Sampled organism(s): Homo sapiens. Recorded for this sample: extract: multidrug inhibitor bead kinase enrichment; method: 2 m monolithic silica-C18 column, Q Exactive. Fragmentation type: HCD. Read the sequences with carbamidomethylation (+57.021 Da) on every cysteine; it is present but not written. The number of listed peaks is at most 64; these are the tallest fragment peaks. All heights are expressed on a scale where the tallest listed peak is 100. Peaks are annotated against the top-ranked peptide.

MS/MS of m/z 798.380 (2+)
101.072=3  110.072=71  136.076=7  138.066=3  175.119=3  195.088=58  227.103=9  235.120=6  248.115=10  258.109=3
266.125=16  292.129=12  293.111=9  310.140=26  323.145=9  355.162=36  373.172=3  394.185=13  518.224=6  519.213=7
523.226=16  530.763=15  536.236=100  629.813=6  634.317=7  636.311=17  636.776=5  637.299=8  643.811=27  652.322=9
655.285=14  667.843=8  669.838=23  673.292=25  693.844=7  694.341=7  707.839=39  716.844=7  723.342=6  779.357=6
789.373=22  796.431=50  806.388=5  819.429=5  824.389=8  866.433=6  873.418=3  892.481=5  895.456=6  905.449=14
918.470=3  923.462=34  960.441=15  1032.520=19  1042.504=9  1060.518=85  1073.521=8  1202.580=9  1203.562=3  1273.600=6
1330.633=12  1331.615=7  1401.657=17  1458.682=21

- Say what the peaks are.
  310.14 is y2; 536.24 is y4; 673.29 is y5; 873.42 is y7; 960.44 is y8; 1073.52 is y9; 1202.58 is y10; 1273.60 is y11; 637.30 is y11(2+); 1330.63 is y12; 1401.66 is y13; 1458.68 is y14; 195.09 is b2; 266.13 is b3; 323.15 is b4; 394.19 is b5; 523.23 is b6; 636.31 is b7; 723.34 is b8; 824.39 is b9; 923.46 is b10; 1060.52 is b11; 530.76 is b11(2+); 643.81 is b13(2+); 707.84 is b14(2+); 292.13 is y2-18; 293.11 is y2-17; 518.22 is y4-18; 519.21 is y4-17; 655.29 is y5-18; 248.12 is b3-18; 806.39 is b9-18; 905.45 is b10-18; 1042.50 is b11-18; 1032.52 is a11; 789.37 is precursor-18(2+); 227.10 is internal-PE; 235.12 is internal-HP; 258.11 is internal-EQ; 355.16 is internal-PEQ; 101.07 is Imm-Q; 110.07 is Imm-H; 136.08 is Imm-Y

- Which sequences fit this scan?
  HGAGAEISTVHPEQY [99%]

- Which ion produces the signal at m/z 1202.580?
  The peak at m/z 1202.580 belongs to y10, i.e. the last 10 residues (EISTVHPEQY), charge 1+.

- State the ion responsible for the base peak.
  At m/z 536.236: y4, corresponding to the last 4 residues (PEQY), charge 1+.

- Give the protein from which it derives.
  Phosphatidylinositol 5-phosphate 4-kinase type-2 gamma (PIP4K2C, Q8TBX8), residues 394 to 408.